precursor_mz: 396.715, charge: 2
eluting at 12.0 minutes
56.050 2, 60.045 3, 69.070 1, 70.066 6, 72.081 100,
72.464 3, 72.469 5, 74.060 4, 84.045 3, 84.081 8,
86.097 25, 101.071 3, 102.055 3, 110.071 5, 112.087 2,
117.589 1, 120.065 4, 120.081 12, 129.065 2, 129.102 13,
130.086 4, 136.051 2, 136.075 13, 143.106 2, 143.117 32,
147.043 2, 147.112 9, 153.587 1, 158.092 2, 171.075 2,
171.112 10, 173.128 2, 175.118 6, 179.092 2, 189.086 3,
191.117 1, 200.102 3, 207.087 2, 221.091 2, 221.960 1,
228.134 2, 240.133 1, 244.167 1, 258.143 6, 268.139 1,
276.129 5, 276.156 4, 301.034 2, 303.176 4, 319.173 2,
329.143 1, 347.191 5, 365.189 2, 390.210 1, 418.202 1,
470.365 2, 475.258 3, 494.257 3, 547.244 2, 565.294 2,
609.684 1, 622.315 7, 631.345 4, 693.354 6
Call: VAGAFAEK
Estimated confidence: 99%
Modified residues: none | Molecular formula: C36H57N9O11 | Matched intensity: 63% | Bond coverage: 7 of 7 | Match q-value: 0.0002 | Protein match: Putative Helicase (NITMOv2_3343, A0A0K2GFK9) | Protein positions: 281-288 | Precursor neutral mass: 791.415 Da | Order taken from the database: none
Ion assignments: 72.081 = imm. V | 84.045 = imm. E-H2O | 84.081 = imm. K-NH3 | 101.071 = internal AG-CO | 102.055 = imm. E | 120.081 = imm. F | 129.065 = internal AG | 129.102 = y1-H2O | 130.086 = y1-NH3 | 143.117 = a2 | 147.112 = y1 | 171.112 = b2 | 200.102 = internal AGA | 228.134 = b3 | 258.143 = y2-H2O | 276.156 = y2 | 347.191 = y3 | 494.257 = y4 | 565.294 = y5 | 622.315 = y6 | 693.354 = y7

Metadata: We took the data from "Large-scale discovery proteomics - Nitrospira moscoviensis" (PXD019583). The sample analysed here came from Nitrospira moscoviensis. Cleavage enzyme: trypsin. The spectra were recorded on Q Exactive.